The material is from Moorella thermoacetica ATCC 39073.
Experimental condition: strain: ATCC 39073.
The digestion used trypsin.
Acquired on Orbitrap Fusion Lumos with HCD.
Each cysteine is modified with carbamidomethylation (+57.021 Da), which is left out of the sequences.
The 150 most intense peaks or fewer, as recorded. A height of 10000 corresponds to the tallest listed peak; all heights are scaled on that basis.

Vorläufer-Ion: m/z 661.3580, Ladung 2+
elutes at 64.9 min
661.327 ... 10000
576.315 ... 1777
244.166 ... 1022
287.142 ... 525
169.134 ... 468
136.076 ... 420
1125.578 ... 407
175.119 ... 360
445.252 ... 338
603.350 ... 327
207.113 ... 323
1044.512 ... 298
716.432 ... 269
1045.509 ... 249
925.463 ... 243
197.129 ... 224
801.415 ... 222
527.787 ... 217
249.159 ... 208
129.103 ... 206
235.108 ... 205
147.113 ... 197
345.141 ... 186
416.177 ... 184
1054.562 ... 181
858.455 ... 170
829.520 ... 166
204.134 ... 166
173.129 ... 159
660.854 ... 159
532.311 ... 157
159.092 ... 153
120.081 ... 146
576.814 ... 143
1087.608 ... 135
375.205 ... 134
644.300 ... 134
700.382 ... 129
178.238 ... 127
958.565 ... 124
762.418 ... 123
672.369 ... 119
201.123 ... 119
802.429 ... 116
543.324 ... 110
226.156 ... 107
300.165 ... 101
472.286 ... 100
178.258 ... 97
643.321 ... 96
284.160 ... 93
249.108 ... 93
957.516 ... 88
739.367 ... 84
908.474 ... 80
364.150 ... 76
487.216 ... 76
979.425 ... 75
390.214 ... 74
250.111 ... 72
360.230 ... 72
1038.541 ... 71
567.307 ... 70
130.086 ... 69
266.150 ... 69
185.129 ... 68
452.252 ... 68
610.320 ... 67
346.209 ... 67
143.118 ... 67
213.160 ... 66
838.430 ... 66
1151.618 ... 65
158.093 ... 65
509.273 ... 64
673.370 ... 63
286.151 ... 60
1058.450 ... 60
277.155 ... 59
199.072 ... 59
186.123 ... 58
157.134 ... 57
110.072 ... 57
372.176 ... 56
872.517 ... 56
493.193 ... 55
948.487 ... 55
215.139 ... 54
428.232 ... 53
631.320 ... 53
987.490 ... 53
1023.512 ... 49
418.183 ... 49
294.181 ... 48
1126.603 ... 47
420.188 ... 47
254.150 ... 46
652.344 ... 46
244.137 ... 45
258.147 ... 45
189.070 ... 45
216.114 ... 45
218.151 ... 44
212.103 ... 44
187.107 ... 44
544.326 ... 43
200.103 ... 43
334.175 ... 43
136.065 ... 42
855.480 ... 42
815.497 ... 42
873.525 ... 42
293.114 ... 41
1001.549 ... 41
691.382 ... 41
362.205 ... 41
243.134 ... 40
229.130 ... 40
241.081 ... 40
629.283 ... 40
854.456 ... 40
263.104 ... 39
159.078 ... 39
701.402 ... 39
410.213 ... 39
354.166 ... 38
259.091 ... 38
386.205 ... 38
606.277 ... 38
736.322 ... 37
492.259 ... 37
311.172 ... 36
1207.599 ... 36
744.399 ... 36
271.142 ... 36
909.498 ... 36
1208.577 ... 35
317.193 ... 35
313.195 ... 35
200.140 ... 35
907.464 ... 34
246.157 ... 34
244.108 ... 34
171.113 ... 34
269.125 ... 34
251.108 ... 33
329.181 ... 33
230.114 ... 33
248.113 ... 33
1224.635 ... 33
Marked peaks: 136.076 Imm-Y, 603.350 y6, 207.113 a2, 716.432 y7, 129.103 y1-18, 235.108 b2, 147.113 y1, 829.520 y8, 532.311 y5, 1087.608 y10, 958.565 y9, 201.123 y2-17, 364.150 b3, 130.086 y1-17, 346.209 y3, 493.193 b4, 652.344 parent-18^2, 218.151 y2, 606.277 b5, 200.140 y2-18, 329.181 y3-17
First choice: AYEELIASVQAK (fairly confident, 90%)
Formula: C59H96N14O20
Theoretical neutral mass: 1320.6925 Da
Precursor error: +6.7 ppm
Intensity explained: 11%
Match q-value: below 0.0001
Neutral mass: 1320.701 Da
Order not fixed by the main ion series: A1-Y2, S8-V9
Probable second peptide in the scan: LYGWEEAPVTR [z=2] - 175.119 y1, 277.155 b2, 334.175 b3, 472.286 y4, 543.324 y5, 672.369 y6, 801.415 y7, 987.490 y8, 1044.512 y9, 1045.509 b9